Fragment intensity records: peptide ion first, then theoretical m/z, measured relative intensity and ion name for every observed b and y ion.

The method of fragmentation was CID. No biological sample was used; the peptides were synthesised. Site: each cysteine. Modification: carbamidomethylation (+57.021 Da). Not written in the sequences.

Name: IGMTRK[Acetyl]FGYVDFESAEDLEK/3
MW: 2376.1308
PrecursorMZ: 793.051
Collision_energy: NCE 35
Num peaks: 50
252.637 2 y4++
276.155 8 y2
280.155 5 b5++
302.153 2 b3
317.158 8 y5++
352.677 2 y6++
365.207 2 b6++
389.239 10 y3
396.193 2 y7++
403.201 8 b4
438.742 11 b7++
460.714 11 y8++
467.252 5 b8++
504.266 35 y4
534.248 7 y9++
548.784 29 b9++
559.302 10 b5
591.762 4 y10++
598.318 43 b10++
633.309 49 y5
641.296 29 y11++
655.832 100 b11++
704.346 54 y6
722.828 42 y12++
729.408 53 b6
751.338 12 y13++
824.872 5 y14++
837.403 34 b14++
872.922 19 b15++
876.476 14 b7
909.925 10 y15++
920.421 60 y8
933.497 22 b8
937.443 26 b16++
987.976 9 y16++
994.957 19 b17++
1038.500 11 y17++
1051.499 34 b18++
1067.489 63 y9
1096.561 29 b9
1104.020 12 y18++
1116.020 44 b19++
1132.531 14 y19++
1182.516 96 y10
1195.629 20 b10
1281.584 23 y11
1310.656 9 b11
1444.648 2 y12
1457.725 5 b12
1501.669 3 y13

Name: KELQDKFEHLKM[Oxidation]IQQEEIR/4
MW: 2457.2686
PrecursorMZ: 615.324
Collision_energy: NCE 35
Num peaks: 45
175.119 2 y1
258.145 2 b2
288.203 29 y2
371.229 3 b3
417.246 8 y3
435.239 2 y10+++
445.243 3 b7++
458.248 3 y7++
466.258 3 b11+++
480.926 9 y11+++
499.287 3 b4
509.764 8 b8++
515.269 5 b12+++
523.940 3 y12+++
531.766 6 y8++
546.288 18 y4
552.964 11 b13+++
572.963 17 y13+++
578.293 14 b9++
595.814 97 y9++
634.835 6 b10++
638.336 6 b15+++
652.356 11 y10++
654.003 8 y15+++
674.347 29 y5
681.351 8 b16+++
696.690 3 y16+++
698.883 8 b11++
720.885 18 y11++
724.365 51 b17+++
734.384 55 y17+++
742.409 8 b6
762.060 5 b18+++
772.401 9 b12++
777.398 100 y18+++
785.406 14 y12++
802.405 11 y6
828.943 9 b13++
858.941 17 y13++
892.972 3 b14++
915.489 5 y7
922.988 3 y14++
980.501 3 y15++
1018.520 3 b8
1062.525 3 y8

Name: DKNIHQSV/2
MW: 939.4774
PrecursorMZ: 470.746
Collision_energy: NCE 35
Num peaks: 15
205.118 20 y2
244.129 12 b2
292.164 1 y5++
304.661 1 b5++
333.177 34 y3
349.185 4 y6++
358.172 12 b3
368.690 38 b6++
412.206 100 b7++
413.233 61 y7++
583.320 13 y5
608.315 60 b5
697.363 53 y6
736.374 33 b6
823.406 6 b7